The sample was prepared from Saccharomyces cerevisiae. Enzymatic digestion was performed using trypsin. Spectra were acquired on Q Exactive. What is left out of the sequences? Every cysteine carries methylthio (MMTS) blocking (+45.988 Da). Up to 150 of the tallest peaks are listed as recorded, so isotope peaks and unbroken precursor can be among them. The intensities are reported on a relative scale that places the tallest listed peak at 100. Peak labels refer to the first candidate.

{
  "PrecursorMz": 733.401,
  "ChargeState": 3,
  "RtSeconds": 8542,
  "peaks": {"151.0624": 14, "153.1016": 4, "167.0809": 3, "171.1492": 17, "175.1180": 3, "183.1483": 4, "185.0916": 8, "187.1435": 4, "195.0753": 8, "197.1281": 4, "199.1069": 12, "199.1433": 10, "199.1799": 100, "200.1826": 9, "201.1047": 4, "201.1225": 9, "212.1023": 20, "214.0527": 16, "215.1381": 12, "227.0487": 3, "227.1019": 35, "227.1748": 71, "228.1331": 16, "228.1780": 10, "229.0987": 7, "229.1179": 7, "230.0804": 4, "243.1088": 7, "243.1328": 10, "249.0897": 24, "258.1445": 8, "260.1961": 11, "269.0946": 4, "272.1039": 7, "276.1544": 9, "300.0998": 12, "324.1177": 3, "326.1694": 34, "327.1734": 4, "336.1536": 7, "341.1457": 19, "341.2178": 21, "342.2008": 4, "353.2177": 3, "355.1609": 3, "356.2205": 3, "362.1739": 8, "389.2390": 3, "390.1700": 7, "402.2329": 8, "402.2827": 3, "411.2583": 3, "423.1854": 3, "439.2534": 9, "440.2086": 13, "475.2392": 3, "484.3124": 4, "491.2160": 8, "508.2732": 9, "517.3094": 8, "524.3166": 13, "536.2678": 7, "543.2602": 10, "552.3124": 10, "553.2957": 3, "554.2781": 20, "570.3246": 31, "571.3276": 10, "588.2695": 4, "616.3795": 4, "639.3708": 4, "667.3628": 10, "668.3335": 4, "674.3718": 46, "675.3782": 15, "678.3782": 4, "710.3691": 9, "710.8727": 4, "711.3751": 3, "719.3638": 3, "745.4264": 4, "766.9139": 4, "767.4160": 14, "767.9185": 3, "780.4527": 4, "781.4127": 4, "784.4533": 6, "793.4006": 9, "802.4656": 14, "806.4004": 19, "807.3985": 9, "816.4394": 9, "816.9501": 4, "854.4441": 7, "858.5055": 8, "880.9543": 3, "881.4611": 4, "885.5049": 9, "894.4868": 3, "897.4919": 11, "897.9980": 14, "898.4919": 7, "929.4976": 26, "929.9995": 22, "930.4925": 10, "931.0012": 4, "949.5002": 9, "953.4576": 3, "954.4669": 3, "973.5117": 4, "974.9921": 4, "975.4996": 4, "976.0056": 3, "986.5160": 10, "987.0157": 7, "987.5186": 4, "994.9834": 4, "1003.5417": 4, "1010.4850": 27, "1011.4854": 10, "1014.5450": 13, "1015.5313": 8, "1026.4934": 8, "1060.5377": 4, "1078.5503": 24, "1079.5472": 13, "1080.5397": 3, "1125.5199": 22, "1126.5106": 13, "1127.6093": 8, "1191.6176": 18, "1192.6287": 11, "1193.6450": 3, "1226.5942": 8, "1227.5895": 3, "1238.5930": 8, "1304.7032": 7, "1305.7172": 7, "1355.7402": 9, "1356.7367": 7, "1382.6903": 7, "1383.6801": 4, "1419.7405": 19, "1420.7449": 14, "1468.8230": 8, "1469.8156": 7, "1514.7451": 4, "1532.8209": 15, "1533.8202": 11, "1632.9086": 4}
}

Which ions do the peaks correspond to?
mz,ion
276.1544,y(2) +EK
389.2390,y(3) +I
674.3718,y(6) +PTS
802.4656,y(7) +K
949.5002,y(8) +M[Oxidation]
1078.5503,y(9) +E
1191.6176,y(10) +I
1304.7032,y(11) +L
1419.7405,y(12) +D
710.3691,y(12)++
1532.8209,y(13) +I
766.9139,y(13)++
816.4394,y(14)++ +V
929.4976,y(16)++ +PE
986.5160,y(17)++ +N
227.1748,b(2) +IL
341.2178,b(3) +N
894.4868,b(8)
258.1445,y(2)-H2O
784.4533,y(7)-H2O
885.5049,y(8)-CH4SO
1014.5450,y(9)-CH4SO
1060.5377,y(9)-H2O
1355.7402,y(12)-CH4SO
1468.8230,y(13)-CH4SO
897.4919,y(16)-CH4SO++
199.1799,a(2)
326.1694,internal PEV
341.1457,internal NPE
342.2008,internal EVI
390.1700,internal IEM[Oxidation]
439.2534,internal PEVI
554.2781,internal PEVID
667.3628,internal PEVIDL
200.1826,a(2) M+1
228.1780,b(2) M+1
327.1734,internal PEV M+1
675.3782,y(6) M+1
710.8727,y(12)++ M+1
711.3751,y(12)++ M+2
897.9980,y(16)-CH4SO++ M+1
898.4919,y(16)-CH4SO++ M+2
929.9995,y(16)++ M+1
987.0157,y(17)++ M+1
987.5186,y(17)++ M+2
1079.5472,y(9) M+1
1192.6287,y(10) M+1
1305.7172,y(11) M+1
1356.7367,y(12)-CH4SO M+1
1420.7449,y(12) M+1
1469.8156,y(13)-CH4SO M+1
1533.8202,y(13) M+1

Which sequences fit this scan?
1. ILNPEVIDLIEM[Oxidation]KPTSIEK - secure, 99%